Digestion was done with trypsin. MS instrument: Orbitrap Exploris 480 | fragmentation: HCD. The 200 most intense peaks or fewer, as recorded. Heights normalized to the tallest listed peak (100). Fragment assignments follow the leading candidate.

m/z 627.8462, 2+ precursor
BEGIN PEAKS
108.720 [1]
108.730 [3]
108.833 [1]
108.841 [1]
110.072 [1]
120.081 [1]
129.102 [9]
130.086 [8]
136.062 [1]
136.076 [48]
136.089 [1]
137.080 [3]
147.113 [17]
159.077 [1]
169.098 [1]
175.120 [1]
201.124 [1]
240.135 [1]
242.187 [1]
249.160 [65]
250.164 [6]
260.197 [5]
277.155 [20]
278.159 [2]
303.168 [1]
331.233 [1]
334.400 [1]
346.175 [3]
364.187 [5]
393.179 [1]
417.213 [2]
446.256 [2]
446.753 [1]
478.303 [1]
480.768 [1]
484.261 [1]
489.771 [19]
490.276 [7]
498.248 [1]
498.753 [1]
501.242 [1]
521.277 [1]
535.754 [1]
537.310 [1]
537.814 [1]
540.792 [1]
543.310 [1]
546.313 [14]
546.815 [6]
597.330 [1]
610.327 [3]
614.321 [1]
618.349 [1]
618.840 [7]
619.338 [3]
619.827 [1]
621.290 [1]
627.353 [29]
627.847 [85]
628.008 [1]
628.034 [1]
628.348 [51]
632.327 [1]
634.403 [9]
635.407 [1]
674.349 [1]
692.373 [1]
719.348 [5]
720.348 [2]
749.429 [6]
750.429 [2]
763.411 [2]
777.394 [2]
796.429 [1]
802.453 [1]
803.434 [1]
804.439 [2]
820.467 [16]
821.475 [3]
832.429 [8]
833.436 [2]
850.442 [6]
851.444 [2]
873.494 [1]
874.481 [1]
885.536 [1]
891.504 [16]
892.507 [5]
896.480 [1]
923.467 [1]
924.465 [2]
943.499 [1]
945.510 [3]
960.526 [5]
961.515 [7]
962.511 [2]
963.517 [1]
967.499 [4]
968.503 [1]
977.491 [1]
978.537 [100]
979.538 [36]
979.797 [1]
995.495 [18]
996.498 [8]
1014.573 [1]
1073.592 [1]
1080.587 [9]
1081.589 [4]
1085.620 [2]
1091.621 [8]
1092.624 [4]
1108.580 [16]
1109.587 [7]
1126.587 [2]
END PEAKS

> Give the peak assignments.
ion	m/z
y1 +K	147.113
y2 +I	260.197
y3 +A	331.233
y4 +F	478.303
y5 +R	634.403
y6 +D	749.429
y7 +A	820.467
y8 +A	891.504
y8^2	446.256
y9 +S	978.537
y9^2	489.771
y10 +L	1091.621
y10^2	546.313
b2 +YL	277.155
b3 +S	364.187
b6 +AAD	621.290
b7 +R	777.394
b8 +F	924.465
b9 +A	995.495
b9^2	498.248
b10 +I	1108.580
y1-H2O	129.102
y1-NH3	130.086
y2-H2O	242.187
y7-H2O	802.453
y7-NH3	803.434
y8-H2O	873.494
y8-NH3	874.481
y9-H2O	960.526
y9-NH3	961.515
y9-H2O^2	480.768
y10-H2O^2	537.310
b3-H2O	346.175
b4-H2O	417.213
b9-H2O	977.491
a2	249.160
a9	967.499
a10	1080.587
precursor-H2O^2	618.840
precursor^2	627.847
int SA	159.077
int LS	201.124
imm F	120.081
imm Y	136.076
imm Y iso1	137.080
a2 iso1	250.164
b2 iso1	278.159
y9^2 iso1	490.276
b9^2 iso1	498.753
y10-H2O^2 iso1	537.814
y10^2 iso1	546.815
precursor-H2O^2 iso1	619.338
precursor^2 iso1	628.348
y5 iso1	635.407
y6 iso1	750.429
y7 iso1	821.475
y8 iso1	892.507
y9-NH3 iso1	962.511
y9-NH3 iso2	963.517
a9 iso1	968.503
y9 iso1	979.538
b9 iso1	996.498
a10 iso1	1081.589
y10 iso1	1092.624
b10 iso1	1109.587

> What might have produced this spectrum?
YLSAADRFAIK
Assignment confidence: firm